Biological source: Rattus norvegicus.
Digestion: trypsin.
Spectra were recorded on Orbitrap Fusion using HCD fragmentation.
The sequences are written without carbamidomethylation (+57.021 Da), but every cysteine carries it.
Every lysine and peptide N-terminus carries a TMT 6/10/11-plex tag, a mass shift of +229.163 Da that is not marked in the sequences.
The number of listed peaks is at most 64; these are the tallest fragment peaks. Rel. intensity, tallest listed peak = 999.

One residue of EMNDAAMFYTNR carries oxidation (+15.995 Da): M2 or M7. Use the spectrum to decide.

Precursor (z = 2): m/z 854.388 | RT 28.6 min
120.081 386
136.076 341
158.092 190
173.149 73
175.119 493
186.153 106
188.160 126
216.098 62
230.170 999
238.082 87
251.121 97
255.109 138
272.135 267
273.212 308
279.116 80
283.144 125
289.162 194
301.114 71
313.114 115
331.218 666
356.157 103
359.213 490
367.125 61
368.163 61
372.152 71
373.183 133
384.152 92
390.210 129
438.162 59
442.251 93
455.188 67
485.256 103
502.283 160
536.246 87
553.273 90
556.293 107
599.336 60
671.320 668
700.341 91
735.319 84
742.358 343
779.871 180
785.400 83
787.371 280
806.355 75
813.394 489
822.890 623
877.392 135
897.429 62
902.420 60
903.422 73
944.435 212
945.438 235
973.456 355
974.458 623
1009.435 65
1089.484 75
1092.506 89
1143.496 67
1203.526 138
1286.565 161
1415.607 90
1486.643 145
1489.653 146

Site = M2; peptide = EM[+15.9949]NDAAMFYTNR. M2 fits b4+ at 735.319, b6+ at 877.392 and y8+ at 973.456; the alternative, M7, fails to.

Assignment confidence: very high, 99%
Peak labels: 175.119: y1+ | 289.162: y2+ | 390.210: y3+ | 553.273: y4+ | 700.341: y5+ | 902.420: y7+ | 973.456: y8+ | 359.213: b1+ | 735.319: b4+ | 806.355: b5+ | 877.392: b6+ | 158.092: y1-NH3+ | 272.135: y2-NH3+ | 373.183: y3-NH3+ | 536.246: y4-NH3+ | 442.251: b2-CH4SO+ | 556.293: b3-CH4SO+ | 671.320: b4-CH4SO+ | 742.358: b5-CH4SO+ | 813.394: b6-CH4SO+ | 944.435: b7-CH4SO+ | 331.218: a1+ | 301.114: int. NDA | 372.152: int. NDAA | 120.081: Imm-F | 136.076: Imm-Y | 230.170: whole tag | 945.438: b7-CH4SO+ 13C